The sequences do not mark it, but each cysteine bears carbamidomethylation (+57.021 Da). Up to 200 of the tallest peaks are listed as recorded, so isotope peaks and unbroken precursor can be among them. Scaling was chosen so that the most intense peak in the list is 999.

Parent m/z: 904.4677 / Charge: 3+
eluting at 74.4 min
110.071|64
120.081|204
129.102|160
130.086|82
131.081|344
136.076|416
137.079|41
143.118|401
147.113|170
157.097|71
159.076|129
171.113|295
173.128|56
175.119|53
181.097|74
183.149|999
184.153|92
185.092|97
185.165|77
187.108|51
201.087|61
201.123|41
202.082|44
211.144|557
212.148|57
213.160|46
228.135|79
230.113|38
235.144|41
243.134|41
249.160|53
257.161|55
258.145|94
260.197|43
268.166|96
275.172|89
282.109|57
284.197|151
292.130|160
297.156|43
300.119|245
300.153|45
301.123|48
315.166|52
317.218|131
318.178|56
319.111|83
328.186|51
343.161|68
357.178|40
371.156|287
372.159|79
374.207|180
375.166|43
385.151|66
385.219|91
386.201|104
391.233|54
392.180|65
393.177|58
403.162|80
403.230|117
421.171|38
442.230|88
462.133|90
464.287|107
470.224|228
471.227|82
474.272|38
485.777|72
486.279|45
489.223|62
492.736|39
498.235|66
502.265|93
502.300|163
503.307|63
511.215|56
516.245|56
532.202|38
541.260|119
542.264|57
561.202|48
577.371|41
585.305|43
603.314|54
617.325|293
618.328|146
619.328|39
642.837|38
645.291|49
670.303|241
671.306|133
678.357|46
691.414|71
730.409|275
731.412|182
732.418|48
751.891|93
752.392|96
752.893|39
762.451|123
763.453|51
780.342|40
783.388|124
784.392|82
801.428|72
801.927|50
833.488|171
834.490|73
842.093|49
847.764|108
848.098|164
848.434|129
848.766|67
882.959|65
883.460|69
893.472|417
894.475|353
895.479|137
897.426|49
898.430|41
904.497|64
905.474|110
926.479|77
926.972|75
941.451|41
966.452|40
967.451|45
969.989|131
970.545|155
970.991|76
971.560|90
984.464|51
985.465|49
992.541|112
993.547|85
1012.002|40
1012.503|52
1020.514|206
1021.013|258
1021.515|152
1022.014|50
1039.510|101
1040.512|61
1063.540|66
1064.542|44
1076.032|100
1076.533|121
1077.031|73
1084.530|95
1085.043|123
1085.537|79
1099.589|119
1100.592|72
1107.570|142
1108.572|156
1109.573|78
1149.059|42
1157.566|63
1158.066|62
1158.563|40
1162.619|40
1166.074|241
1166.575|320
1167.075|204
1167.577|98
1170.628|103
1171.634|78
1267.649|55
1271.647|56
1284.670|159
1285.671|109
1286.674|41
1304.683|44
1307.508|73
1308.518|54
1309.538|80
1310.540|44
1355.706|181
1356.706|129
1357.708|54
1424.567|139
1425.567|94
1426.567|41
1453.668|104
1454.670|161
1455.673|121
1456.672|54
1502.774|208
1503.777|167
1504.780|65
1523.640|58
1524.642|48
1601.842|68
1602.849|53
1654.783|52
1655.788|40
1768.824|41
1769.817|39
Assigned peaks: 147.113 y1 +K, 260.197 y2 +L, 317.218 y3 +G, 464.287 y4 +F, 577.371 y5 +L, 691.414 y6 +N, 762.451 y7 +A, 833.488 y8 +A, 970.545 y9 +H, 485.777 y9++, 1099.589 y10 +E, 1170.628 y11 +A, 1284.670 y12 +N, 642.837 y12++, 1355.706 y13 +A, 678.357 y13++, 1502.774 y14 +F, 751.891 y14++, 1601.842 y15 +V, 801.428 y15++, 882.959 y16++ +Y, 926.479 y17++ +S, 969.989 y18++ +S, 1020.514 y19++ +T, 1166.074 y21++ +YQ, 847.764 y23+++ +PI, 171.113 b2 +AV, 268.166 b3 +P, 129.102 y1-H2O, 130.086 y1-NH3, 1267.649 y12-NH3, 1012.002 y19-NH3++, 1076.032 y20-NH3++, 1157.566 y21-NH3++, 143.118 a2, 374.207 int. PIY, 375.166 int. YQT-H2O, 393.177 int. YQT, 502.265 int. PIYQ, 603.314 int. PIYQT, 110.071 imm(H), 120.081 imm(F), 136.076 imm(Y), 137.079 imm(Y) isotope, 486.279 y9++ isotope, 752.392 y14++ isotope, 752.893 y14++ 2nd isotope, 763.453 y7 isotope, 801.927 y15++ isotope, 834.490 y8 isotope, 848.098 y23+++ isotope, 848.434 y23+++ 2nd isotope, 848.766 y23+++ 3rd isotope, 883.460 y16++ isotope, 1012.503 y19-NH3++ isotope, 1021.013 y19++ isotope, 1021.515 y19++ 2nd isotope, 1022.014 y19++ 3rd isotope, 1076.533 y20-NH3++ isotope, 1077.031 y20-NH3++ 2nd isotope, 1100.592 y10 isotope, 1158.066 y21-NH3++ isotope, 1158.563 y21-NH3++ 2nd isotope, 1166.575 y21++ isotope, 1167.075 y21++ 2nd isotope, 1167.577 y21++ 3rd isotope, 1171.634 y11 isotope, 1285.671 y12 isotope, 1286.674 y12 2nd isotope, 1356.706 y13 isotope, 1357.708 y13 2nd isotope, 1503.777 y14 isotope, 1504.780 y14 2nd isotope, 1602.849 y15 isotope
Call: AVPIYQTSSYVFANAEHAANLFGLK
Conf.: 0.99
Mods: none
Elemental formula: C126H187N31O36
Share of listed intensity explained: 40%
Neutral mass: 2710.381 Da
Residues whose order the peaks leave open: A1-V2, Y5-Q6

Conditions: The protease used was trypsin. Tandem mass spectra were obtained on Orbitrap Exploris 480 by means of HCD fragmentation.